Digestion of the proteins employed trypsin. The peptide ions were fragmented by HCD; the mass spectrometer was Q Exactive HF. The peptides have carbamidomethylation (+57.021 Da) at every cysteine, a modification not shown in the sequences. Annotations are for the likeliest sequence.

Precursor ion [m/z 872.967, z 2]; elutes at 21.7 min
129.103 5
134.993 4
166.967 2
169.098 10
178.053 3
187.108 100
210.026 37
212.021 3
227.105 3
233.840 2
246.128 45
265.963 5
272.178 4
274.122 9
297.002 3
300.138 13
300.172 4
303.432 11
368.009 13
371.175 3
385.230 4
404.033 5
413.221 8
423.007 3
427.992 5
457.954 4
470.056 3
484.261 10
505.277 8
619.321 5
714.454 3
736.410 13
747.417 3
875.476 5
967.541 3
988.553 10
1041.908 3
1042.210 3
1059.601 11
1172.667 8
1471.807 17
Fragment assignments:
a2: 246.13
y13: 1471.81
y13 2+: 736.41
int. PAM: 300.14
y9: 1059.60
y8: 988.55
int. PAMIA: 484.26
b2: 274.12
y4: 505.28
int. IPAM: 413.22
y10: 1172.67
y1-H2O: 129.10
y7: 875.48
y5: 619.32
y6: 747.42
b3: 371.18
Possible peptides:
* CIPAMIAIQKNPNFK, 0.99
PTMs: only the fixed ones | Molecular formula: C78H129N21O20S2 | Share of listed intensity explained: 42% | Bonds covered: 9 of 14 | Precursor neutral mass: 1743.919 Da